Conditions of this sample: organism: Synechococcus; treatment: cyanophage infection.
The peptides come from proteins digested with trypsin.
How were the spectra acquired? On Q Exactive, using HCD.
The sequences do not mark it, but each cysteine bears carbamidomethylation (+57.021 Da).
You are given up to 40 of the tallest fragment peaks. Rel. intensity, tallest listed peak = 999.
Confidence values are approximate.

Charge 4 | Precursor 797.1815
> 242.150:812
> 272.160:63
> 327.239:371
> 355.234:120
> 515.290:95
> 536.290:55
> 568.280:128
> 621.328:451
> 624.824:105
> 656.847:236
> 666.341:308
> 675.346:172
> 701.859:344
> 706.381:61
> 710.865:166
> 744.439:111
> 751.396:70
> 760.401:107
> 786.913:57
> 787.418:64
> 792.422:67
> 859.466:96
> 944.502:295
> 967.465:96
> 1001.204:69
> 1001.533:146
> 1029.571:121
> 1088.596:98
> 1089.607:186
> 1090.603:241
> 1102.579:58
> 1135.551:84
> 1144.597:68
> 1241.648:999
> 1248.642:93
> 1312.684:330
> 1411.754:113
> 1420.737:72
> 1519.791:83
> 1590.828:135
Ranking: {"AIGLPLFAAEGHGSPAITAVAPDGIDAEQLRK": "90%"}
Elemental formula: C142H229N39O44 | Theoretical neutral mass: 3184.6881 Da | Share of listed intensity explained: 63% | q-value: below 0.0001 | Order not fixed by the main ion series: A1-I2, P5-I17, T18-A19, G24-I25, A27-K32
Marked peaks: 744.439 y6 | 859.466 y7 | 1029.571 y9 | 515.290 y9++ | 1144.597 y10 | 1241.648 y11 | 621.328 y11++ | 1312.684 y12 | 656.847 y12++ | 1411.754 y13 | 706.381 y13++ | 792.422 y15++ | 944.502 y28+++ | 1001.204 y30+++ | 242.150 b3 | 355.234 b4 | 327.239 a4 | 272.160 internal TAV | 1001.533 y30+++ isotope